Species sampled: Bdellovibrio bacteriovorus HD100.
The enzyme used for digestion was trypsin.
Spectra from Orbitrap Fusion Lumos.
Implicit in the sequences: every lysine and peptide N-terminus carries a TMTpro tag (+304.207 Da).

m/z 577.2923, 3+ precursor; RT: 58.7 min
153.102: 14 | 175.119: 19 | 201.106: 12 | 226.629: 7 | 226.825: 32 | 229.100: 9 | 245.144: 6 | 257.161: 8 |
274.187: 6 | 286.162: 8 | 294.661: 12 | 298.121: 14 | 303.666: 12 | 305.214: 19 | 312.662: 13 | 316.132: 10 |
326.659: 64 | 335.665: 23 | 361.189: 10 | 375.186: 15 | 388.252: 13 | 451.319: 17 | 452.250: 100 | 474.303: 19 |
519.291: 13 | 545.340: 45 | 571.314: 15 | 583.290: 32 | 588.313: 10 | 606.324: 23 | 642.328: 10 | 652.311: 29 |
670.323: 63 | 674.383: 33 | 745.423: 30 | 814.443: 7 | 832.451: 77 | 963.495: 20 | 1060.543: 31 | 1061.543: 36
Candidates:
  M(ox)MSPMSAEATVVR: secure
Monoisotopic mass: 1728.8533 Da | Mass error: +1.0 ppm | Explained intensity: 71% | Bonds covered: 11 of 12 | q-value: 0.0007 | Source protein: Lon protease (lon, Q6MH16) | Protein's organism: Bdellovibrio bacteriovorus | Order not fixed by the main ion series: T10-V11
What each peak is:
153.102: 14 ? | 175.119: 19 y1 | 201.106: 12 PM-CO internal | 226.629: 7 ? | 226.825: 32 ? | 229.100: 9 PM internal | 245.144: 6 ? | 257.161: 8 y2-NH3 |
274.187: 6 y2 | 286.162: 8 ? | 294.661: 12 ? | 298.121: 14 MSP-H2O internal | 303.666: 12 ? | 305.214: 19 cleaved tag | 312.662: 13 ? | 316.132: 10 MSP internal |
326.659: 64 ? | 335.665: 23 ? | 361.189: 10 ? | 375.186: 15 ? | 388.252: 13 ? | 451.319: 17 ? | 452.250: 100 b1 | 474.303: 19 y4 |
519.291: 13 b2-CH4SO | 545.340: 45 y5 | 571.314: 15 ? | 583.290: 32 b2 | 588.313: 10 ? | 606.324: 23 b3-CH4SO | 642.328: 10 a3 | 652.311: 29 b3-H2O |
670.323: 63 b3 | 674.383: 33 y6 | 745.423: 30 y7 | 814.443: 7 y8-H2O | 832.451: 77 y8 | 963.495: 20 y9 | 1060.543: 31 y10 | 1061.543: 36 y10 iso1